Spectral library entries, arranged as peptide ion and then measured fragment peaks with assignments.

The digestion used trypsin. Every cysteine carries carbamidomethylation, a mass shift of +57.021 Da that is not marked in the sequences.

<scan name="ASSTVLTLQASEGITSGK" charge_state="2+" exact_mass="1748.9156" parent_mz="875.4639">
<mz>129.102 152.627 159.075 183.077 187.143 200.103 203.141 204.134 212.103 230.113 287.134 301.148 328.924 329.146 349.762 388.841 392.213 410.201 428.213 438.521 477.237 562.321 624.315 656.777 778.396 779.395 849.432 851.433 908.446 928.289 977.492 1037.490 1090.577 1111.754 1152.523 1191.622 1304.706 1322.641 1420.341 1678.158</mz>
<intensity>15.9 7.9 10.5 12.9 11.5 49.5 9.9 10.8 14.9 18.8 12.2 21.6 11.2 27.7 12.2 11.9 23.0 21.4 15.8 12.1 21.2 15.7 48.2 12.8 15.9 19.0 21.9 18.2 22.6 16.8 27.1 21.1 49.2 16.7 71.3 66.7 54.6 100.0 16.5 16.6</intensity>
<ann>"y1-H2O" "" "b2" "" "" "" "" "y2" "" "" "QAS internal" "" "" "b4-H2O" "" "" "y4" "" "b5-H2O" "" "" "y6" "" "" "y8" "" "y9" "" "" "" "y10" "" "y11" "" "" "y12" "y13" "" "" ""</ann>
</scan>
Chance of being right: 0.99